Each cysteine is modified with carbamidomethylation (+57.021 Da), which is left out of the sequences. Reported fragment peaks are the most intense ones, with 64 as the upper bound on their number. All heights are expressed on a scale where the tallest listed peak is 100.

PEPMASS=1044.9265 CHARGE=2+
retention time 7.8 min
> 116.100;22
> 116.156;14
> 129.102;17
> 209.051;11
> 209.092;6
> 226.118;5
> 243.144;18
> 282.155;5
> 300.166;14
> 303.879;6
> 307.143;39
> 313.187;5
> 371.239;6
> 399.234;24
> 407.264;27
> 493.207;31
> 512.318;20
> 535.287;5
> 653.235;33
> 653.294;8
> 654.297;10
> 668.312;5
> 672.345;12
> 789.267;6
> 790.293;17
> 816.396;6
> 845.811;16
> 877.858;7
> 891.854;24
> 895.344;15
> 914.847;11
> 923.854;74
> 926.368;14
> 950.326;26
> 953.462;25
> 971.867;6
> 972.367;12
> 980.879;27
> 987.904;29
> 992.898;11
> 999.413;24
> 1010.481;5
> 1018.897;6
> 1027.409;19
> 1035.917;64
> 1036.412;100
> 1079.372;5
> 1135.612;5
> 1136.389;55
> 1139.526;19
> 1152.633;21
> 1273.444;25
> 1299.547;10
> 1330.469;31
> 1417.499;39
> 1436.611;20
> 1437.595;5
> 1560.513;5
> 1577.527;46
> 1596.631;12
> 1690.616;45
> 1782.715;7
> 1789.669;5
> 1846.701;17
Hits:
#1 NKGVLCSGHGECHCGECK 99%
Modified residues: only the fixed ones
Chemical formula: C80H129N29O29S4
Precursor mass error: -0.4 ppm
Matched intensity: 80%
Bonds covered: 16 of 17
Source protein: Integrin beta-5 (ITGB5, P18084)
Position in protein: 558-575
Measured neutral mass: 2087.838 Da
Order not fixed by the main ion series: G15-E16
Interpreted peaks:
307.143: y2 +CK
493.207: y4 +GE
653.235: y5 +C
790.293: y6 +H
950.326: y7 +C
1079.372: y8 +E
1136.389: y9 +G
1273.444: y10 +H
1330.469: y11 +G
1417.499: y12 +S
1577.527: y13 +C
789.267: y13++
1690.616: y14 +L
845.811: y14++
1789.669: y15 +V
895.344: y15++
1846.701: y16 +G
923.854: y16++
987.904: y17++ +K
243.144: b2 +NK
300.166: b3 +G
399.234: b4 +V
512.318: b5 +L
672.345: b6 +C
816.396: b8 +SG
953.462: b9 +H
1010.481: b10 +G
1139.526: b11 +E
1299.547: b12 +C
1436.611: b13 +H
1596.631: b14 +C
1782.715: b16 +GE
891.854: b16++
971.867: b17++ +C
129.102: y1-H2O
1560.513: y13-NH3
914.847: y16-H2O++
226.118: b2-NH3
282.155: b3-H2O
371.239: a4
1035.917: p-H2O++
1036.412: p-NH3++
972.367: b17++ 13C

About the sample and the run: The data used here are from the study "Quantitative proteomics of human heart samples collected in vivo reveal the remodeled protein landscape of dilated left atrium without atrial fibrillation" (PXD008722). The origin of the sample is Homo sapiens. Sample details: material: right atrium biopsy; clinical group: mitral valve regurgitation; fraction: 3. The protease used was trypsin. Spectra were acquired by HCD fragmentation; the instrument was Q Exactive.